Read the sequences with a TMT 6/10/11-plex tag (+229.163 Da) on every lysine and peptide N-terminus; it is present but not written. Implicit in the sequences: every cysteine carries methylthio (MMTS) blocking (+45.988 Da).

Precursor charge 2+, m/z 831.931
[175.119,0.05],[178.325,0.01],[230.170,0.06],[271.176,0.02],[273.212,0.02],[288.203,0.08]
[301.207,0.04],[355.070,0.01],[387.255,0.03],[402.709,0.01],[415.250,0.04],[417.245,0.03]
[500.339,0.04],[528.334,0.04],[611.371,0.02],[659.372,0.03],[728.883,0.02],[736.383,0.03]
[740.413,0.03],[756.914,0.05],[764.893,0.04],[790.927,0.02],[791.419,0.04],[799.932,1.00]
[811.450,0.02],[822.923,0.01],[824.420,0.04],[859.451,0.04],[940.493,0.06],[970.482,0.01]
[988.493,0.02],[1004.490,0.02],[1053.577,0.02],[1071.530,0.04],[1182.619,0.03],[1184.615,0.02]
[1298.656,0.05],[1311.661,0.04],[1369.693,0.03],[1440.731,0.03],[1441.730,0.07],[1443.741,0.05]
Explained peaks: 175.119 is y1 | 230.170 is cleaved tag | 271.176 is y2-NH3 | 273.212 is a1 | 288.203 is y2 | 301.207 is b1 | 387.255 is a2 | 415.250 is b2 | 417.245 is y3 | 500.339 is a3 | 528.334 is b3 | 611.371 is b4-CH4SO | 659.372 is y5 | 740.413 is b5-CH4SO | 799.932 is p-CH4SO++ | 811.450 is b6-CH4SO | 822.923 is p-H2O++ | 859.451 is y7 | 940.493 is b7-CH4SO | 970.482 is y8-H2O | 988.493 is y8 | 1004.490 is b7 | 1053.577 is b8-CH4SO | 1071.530 is y9-CH4SO | 1182.619 is b9-CH4SO | 1184.615 is y10-CH4SO | 1298.656 is y11-CH4SO | 1311.661 is b10-CH4SO
Proposed peptide: ANLM[Oxidation]Q[Deamidated]AEIEELR (prob. 0.99)
Explained intensity: 81%
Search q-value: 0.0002
Protein: Myosin-4 (Myh4, Q5SX39)
Residues the ladder does not order: A6-E7, I8-E9

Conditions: The sample derives from Mus musculus. Recorded for this sample: strain: C57BL/6J; material: quadriceps muscle; extract: TiO2 phosphopeptide enrichment (acetyl-lysine flow-through); sex: female; mixed groups: young, aged, aged + Corylin, pooled reference. The digest was prepared with trypsin. The data come from Orbitrap Fusion Lumos.